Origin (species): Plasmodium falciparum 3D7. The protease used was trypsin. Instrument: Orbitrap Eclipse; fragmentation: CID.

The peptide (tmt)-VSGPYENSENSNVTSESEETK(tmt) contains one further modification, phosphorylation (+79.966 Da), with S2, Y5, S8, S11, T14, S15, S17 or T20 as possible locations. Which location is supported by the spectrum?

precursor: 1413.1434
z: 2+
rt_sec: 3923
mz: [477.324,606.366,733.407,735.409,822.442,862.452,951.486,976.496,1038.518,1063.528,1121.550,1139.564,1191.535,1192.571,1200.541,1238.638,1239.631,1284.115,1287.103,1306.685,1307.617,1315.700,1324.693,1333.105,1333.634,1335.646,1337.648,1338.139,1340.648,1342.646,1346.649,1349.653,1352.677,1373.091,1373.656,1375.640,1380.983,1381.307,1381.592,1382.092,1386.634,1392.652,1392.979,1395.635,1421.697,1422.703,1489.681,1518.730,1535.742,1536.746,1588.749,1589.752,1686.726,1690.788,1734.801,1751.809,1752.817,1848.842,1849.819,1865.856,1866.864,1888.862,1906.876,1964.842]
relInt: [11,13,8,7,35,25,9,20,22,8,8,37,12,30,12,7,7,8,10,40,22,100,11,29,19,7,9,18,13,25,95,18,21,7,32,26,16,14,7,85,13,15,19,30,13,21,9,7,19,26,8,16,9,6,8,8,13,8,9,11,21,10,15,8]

The modification must be on S11, not on S8, to fit b8 at 1063.528 and b9 at 1192.571. On the basis of y8 at 1139.564, y10 at 1352.677 and b13 at 1686.726, the site that fits is S11, not T14. The ion evidence from y7 at 1038.518, y8 at 1139.564 and y10 at 1352.677 matches a modified S11 and not a modification on S15. Answer: S11 ((tmt)-VSGPYENSENS(ph)NVTSESEETK(tmt)).

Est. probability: 99%
Annotated peaks:
477.324  y2
606.366  y3
733.407  b5
735.409  y4
822.442  y5
862.452  b6
951.486  y6
976.496  b7
1038.518  y7
1063.528  b8
1121.550  y8-H2O
1139.564  y8
1192.571  b9
1238.638  y9
1239.631  y9 13C
1335.646  y10-NH3
1352.677  y10
1375.640  b11-H3PO4
1421.697  y11-H3PO4
1422.703  y11-H3PO4 13C
1489.681  b12-H3PO4
1535.742  y12-H3PO4
1536.746  y12-H3PO4 13C
1588.749  b13-H3PO4
1686.726  b13
1751.809  y14-H3PO4
1752.817  y14-H3PO4 13C
1865.856  y15-H3PO4
1866.864  y15-H3PO4 13C